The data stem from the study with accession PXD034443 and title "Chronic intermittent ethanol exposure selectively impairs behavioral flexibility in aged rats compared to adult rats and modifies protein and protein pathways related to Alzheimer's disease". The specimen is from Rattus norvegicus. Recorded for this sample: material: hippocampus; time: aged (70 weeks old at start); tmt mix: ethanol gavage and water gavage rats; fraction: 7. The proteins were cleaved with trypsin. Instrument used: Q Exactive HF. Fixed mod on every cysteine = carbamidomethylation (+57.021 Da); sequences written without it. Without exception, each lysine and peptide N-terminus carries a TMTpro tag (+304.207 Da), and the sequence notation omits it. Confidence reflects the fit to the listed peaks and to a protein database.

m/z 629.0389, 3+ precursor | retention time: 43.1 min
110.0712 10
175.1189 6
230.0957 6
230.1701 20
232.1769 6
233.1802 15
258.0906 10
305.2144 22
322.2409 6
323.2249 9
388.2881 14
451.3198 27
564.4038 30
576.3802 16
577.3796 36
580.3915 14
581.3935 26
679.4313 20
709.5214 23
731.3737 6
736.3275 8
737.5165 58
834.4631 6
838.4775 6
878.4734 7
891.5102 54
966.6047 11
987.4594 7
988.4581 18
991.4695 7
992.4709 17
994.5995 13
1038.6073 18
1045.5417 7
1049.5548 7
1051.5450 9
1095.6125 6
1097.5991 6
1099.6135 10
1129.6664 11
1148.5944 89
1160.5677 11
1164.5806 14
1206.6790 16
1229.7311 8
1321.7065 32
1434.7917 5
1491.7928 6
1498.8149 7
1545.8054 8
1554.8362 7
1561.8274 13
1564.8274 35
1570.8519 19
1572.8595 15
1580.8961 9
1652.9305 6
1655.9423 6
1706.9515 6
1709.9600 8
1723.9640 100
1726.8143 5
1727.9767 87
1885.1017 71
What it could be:
1) KPCPDDLK: near certain
Modifications: only the fixed ones; Molecular formula: C65[13C]21H144N14[15N]6O23S; Monoisotopic mass: 1884.0961 Da; Cleavages seen: 6 of 7; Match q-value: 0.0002; Organism: Rattus norvegicus; Order not fixed by the main ion series: P4-D5
Interpreted peaks:
110.0712 10 unassigned
175.1189 6 unassigned
230.0957 6 unassigned
230.1701 20 unassigned
232.1769 6 unassigned
233.1802 15 unassigned
258.0906 10 unassigned
305.2144 22 intact tag
322.2409 6 unassigned
323.2249 9 unassigned
388.2881 14 unassigned
451.3198 27 y1
564.4038 30 y2
576.3802 16 unassigned
577.3796 36 unassigned
580.3915 14 unassigned
581.3935 26 unassigned
679.4313 20 y3
709.5214 23 a1
731.3737 6 unassigned
736.3275 8 unassigned
737.5165 58 b1
834.4631 6 unassigned
838.4775 6 unassigned
878.4734 7 unassigned
891.5102 54 y5
966.6047 11 a3
987.4594 7 unassigned
988.4581 18 unassigned
991.4695 7 unassigned
992.4709 17 unassigned
994.5995 13 b3
1038.6073 18 unassigned
1045.5417 7 unassigned
1049.5548 7 unassigned
1051.5450 9 y6
1095.6125 6 unassigned
1097.5991 6 unassigned
1099.6135 10 unassigned
1129.6664 11 unassigned
1148.5944 89 y7
1160.5677 11 unassigned
1164.5806 14 unassigned
1206.6790 16 b5
1229.7311 8 unassigned
1321.7065 32 b6
1434.7917 5 b7
1491.7928 6 unassigned
1498.8149 7 unassigned
1545.8054 8 unassigned
1554.8362 7 unassigned
1561.8274 13 unassigned
1564.8274 35 unassigned
1570.8519 19 unassigned
1572.8595 15 unassigned
1580.8961 9 unassigned
1652.9305 6 unassigned
1655.9423 6 unassigned
1706.9515 6 unassigned
1709.9600 8 unassigned
1723.9640 100 unassigned
1726.8143 5 unassigned
1727.9767 87 unassigned
1885.1017 71 p